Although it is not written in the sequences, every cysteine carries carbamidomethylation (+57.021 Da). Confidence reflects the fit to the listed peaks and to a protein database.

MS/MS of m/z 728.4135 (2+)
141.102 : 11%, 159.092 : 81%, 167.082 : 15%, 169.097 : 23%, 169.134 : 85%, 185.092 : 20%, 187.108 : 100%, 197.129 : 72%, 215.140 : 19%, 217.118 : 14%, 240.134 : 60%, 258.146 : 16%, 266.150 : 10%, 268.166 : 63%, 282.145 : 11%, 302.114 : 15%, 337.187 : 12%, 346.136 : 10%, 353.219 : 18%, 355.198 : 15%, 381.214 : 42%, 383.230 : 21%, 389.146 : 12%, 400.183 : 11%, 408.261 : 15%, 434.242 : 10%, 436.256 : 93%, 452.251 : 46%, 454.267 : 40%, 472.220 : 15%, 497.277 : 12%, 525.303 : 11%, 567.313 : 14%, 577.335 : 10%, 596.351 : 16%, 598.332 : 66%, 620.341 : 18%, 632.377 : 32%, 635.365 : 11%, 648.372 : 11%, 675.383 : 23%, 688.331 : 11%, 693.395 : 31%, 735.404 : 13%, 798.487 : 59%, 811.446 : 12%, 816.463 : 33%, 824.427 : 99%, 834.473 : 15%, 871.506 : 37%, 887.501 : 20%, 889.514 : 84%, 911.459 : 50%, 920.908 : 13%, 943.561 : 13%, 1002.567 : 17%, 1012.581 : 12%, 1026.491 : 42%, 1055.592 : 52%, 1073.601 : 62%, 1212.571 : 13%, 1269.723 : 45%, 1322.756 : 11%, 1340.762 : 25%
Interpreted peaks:
* 187.11 = y2 +AP
* 383.23 = y4 +PV
* 567.31 = y6 +PS
* 834.47 = y9 +APV
* 1002.57 = y11 +PA
* 258.15 = b2 +EK
* 355.20 = b3 +P
* 454.27 = b4 +V
* 693.40 = b7 +PAA
* 889.51 = b9 +PV
* 1073.60 = b11 +PS
* 1269.72 = b13 +PV
* 635.37 = b13 2+
* 1340.76 = b14 +A
* 169.10 = y2-H2O
* 268.17 = y3-H2O
* 452.25 = y5-H2O
* 648.37 = y7-H2O
* 816.46 = y9-H2O
* 887.50 = y10-H2O
* 240.13 = b2-H2O
* 337.19 = b3-H2O
* 436.26 = b4-H2O
* 675.38 = b7-H2O
* 871.51 = b9-H2O
* 1055.59 = b11-H2O
* 1322.76 = b14-H2O
* 167.08 = internal PS-H2O
* 169.13 = internal PV-CO
* 185.09 = internal PS
* 197.13 = internal PV
* 282.15 = internal PSP
* 381.21 = internal PVPS
* 577.34 = internal PVPSPV
Peptide: EKPVPAAPVPSPVAP (confidence 0.99)
Modified residues: none
Calculated monoisotopic mass: 1454.8133 Da
Error: -0.6 ppm
Matched intensity: 63%
Cleavages seen: 9 of 14
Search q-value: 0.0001
From protein: Jupiter microtubule associated homolog 1 (Jpt1, P97825)
Location: 121-135
Precursor neutral mass: 1454.812 Da
Order not shown by the fragments: E1-K2, P5-A6, P8-V9, P10-S11, P12-V13

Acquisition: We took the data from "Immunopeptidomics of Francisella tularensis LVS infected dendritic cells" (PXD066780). No enzymatic digestion preceded the measurement of these peptides. Acquisition instrument: Q Exactive.